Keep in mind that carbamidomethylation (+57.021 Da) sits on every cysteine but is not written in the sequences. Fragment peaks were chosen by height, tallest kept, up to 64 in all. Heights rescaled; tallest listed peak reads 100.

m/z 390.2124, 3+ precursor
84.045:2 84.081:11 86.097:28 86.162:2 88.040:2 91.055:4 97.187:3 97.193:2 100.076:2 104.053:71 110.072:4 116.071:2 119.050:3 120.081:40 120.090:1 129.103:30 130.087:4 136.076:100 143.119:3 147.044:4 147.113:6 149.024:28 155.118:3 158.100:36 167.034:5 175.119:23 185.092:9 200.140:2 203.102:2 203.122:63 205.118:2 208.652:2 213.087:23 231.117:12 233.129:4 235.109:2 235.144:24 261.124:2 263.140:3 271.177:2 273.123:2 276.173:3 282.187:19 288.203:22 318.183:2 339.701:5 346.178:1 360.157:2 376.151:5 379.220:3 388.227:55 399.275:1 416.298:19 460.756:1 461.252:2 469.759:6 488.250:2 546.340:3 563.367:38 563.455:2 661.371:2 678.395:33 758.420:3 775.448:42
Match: MVYPDFKLR, very high, 99%
Modifications: none
Precursor mass error: +3.7 ppm
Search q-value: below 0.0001
Order not fixed by the main ion series: M1-V2
Fragment ions:
175.119	y1
288.203	y2
416.298	y3
208.652	y3^2
563.367	y4
282.187	y4^2
678.395	y5
339.701	y5^2
775.448	y6
388.227	y6^2
469.759	y7^2
231.117	b2
271.177	y2-NH3
399.275	y3-NH3
200.140	y3-NH3^2
546.340	y4-NH3
661.371	y5-NH3
758.420	y6-NH3
379.220	y6-H2O^2
460.756	y7-H2O^2
203.122	a2
185.092	internal-PD-CO
213.087	internal-PD
233.129	internal-YP-CO
235.144	internal-VY-CO
261.124	internal-YP
263.140	internal-VY
276.173	internal-FK
360.157	internal-PDF
376.151	internal-YPD
488.250	internal-PDFK
84.081	immonium K-NH3
86.097	immonium L/I
88.040	immonium D
104.053	immonium M
120.081	immonium F
136.076	immonium Y

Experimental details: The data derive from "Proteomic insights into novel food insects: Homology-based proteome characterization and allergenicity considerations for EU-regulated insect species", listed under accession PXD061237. The peptides result from digestion with trypsin. The peptides were measured on Q Exactive HF.